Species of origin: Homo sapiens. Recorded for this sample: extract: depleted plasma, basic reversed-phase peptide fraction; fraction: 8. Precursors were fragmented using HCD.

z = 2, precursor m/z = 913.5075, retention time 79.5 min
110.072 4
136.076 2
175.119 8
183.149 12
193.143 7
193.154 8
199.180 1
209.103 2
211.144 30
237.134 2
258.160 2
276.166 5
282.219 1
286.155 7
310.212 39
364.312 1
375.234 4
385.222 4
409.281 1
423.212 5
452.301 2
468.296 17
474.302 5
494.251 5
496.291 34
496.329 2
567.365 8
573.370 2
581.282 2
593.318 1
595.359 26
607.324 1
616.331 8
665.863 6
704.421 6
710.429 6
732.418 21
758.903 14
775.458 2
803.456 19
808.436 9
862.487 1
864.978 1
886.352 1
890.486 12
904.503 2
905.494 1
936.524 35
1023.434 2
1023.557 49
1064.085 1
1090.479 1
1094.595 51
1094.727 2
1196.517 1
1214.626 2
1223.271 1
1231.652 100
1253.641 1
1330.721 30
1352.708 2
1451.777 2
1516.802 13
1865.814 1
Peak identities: 175.119 = y1 +R | 276.166 = y2 +T | 375.234 = y3 +V | 474.302 = y4 +V | 573.370 = y5 +V | 710.429 = y6 +H | 936.524 = y8 +PE | 1023.557 = y9 +S | 1094.595 = y10 +A | 1231.652 = y11 +H | 616.331 = y11++ | 1330.721 = y12 +V | 665.863 = y12++ | 1516.802 = y13 +W | 758.903 = y13++ | 808.436 = y14++ +V | 864.978 = y15++ +L | 211.144 = b2 +PL | 310.212 = b3 +V | 496.291 = b4 +W | 595.359 = b5 +V | 732.418 = b6 +H | 803.456 = b7 +A | 890.486 = b8 +S | 1253.641 = b11 +PEH | 1352.708 = b12 +V | 1451.777 = b13 +V | 1214.626 = y11-NH3 | 607.324 = y11-H2O++ | 183.149 = a2 | 282.219 = a3 | 468.296 = a4 | 567.365 = a5 | 704.421 = a6 | 775.458 = a7 | 862.487 = a8 | 904.503 = p-H2O++ | 209.103 = int. HA | 237.134 = int. VH | 258.160 = int. VW-CO | 286.155 = int. VW | 385.222 = int. VWV | 423.212 = int. WVH | 494.251 = int. WVHA | 110.072 = immonium H
Sequence: PLVWVHASPEHVVVTR (very high, 99%)
PTMs: none | Formula: C85H132N24O21 | Calculated monoisotopic mass: 1824.9999 Da | Precursor error: +0.3 ppm | Precursor neutral mass: 1825.000 Da | Residues whose order the peaks leave open: P9-E10